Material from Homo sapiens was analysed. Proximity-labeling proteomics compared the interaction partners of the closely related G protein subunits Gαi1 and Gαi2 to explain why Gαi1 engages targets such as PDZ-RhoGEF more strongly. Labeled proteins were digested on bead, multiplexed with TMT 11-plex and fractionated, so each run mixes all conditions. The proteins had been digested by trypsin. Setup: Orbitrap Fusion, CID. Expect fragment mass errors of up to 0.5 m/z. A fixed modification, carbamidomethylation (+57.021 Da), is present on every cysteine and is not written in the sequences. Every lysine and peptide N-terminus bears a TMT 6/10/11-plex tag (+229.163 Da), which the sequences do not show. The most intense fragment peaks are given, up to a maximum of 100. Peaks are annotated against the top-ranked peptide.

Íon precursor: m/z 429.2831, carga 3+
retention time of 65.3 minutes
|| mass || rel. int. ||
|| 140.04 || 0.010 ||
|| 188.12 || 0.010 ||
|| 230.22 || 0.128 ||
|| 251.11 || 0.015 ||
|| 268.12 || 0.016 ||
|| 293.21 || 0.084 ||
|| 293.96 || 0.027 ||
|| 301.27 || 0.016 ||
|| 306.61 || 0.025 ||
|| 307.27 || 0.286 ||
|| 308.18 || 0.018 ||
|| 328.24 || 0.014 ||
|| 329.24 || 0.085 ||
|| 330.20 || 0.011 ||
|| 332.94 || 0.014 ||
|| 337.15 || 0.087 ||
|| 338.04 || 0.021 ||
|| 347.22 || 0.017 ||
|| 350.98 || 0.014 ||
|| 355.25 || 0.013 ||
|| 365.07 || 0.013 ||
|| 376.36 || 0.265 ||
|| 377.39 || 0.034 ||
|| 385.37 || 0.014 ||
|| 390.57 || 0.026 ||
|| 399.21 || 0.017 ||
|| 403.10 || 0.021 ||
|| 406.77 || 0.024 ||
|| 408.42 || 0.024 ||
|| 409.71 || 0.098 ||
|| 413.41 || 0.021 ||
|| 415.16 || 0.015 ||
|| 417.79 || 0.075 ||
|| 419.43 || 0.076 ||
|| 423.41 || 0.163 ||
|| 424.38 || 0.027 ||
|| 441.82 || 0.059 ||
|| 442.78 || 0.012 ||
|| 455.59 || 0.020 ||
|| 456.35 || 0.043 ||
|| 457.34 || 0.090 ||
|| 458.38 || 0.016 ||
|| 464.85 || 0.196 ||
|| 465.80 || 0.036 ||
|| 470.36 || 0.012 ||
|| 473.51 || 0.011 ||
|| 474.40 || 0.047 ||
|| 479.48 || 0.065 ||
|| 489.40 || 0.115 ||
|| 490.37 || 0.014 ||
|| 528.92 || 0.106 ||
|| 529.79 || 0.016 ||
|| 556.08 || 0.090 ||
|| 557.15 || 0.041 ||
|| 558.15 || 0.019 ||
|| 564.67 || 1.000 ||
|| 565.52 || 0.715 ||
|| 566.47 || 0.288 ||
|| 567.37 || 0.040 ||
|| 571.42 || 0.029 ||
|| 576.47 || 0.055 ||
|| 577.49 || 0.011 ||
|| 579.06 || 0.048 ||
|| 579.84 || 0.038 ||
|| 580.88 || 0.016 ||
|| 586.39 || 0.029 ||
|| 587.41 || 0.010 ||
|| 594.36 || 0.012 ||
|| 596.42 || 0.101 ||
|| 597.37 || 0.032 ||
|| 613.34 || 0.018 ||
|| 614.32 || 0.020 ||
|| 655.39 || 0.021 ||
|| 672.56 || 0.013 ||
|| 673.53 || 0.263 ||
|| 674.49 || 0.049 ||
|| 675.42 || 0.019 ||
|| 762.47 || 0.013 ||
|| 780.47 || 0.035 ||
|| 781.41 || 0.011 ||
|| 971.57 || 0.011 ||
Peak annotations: 376.36 y1 +K; 489.40 y2 +L; 576.47 y3 +S; 673.53 y4 +P; 337.15 y4++; 479.48 y6++ +QR; 329.24 b1 +V; 457.34 b2 +Q; 307.27 b3++ +R; 596.42 b3-NH3; 780.47 b5-NH3; 423.41 prec-H2O+++; 377.39 y1 iso1; 458.38 b2 iso1; 490.37 y2 iso1; 577.49 y3 iso1; 597.37 b3-NH3 iso1; 674.49 y4 iso1; 781.41 b5-NH3 iso1
Best match: VQRPSLK
Estimated confidence: 99%
Bond coverage: 6 of 6; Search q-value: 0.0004; Residues the ladder does not order: none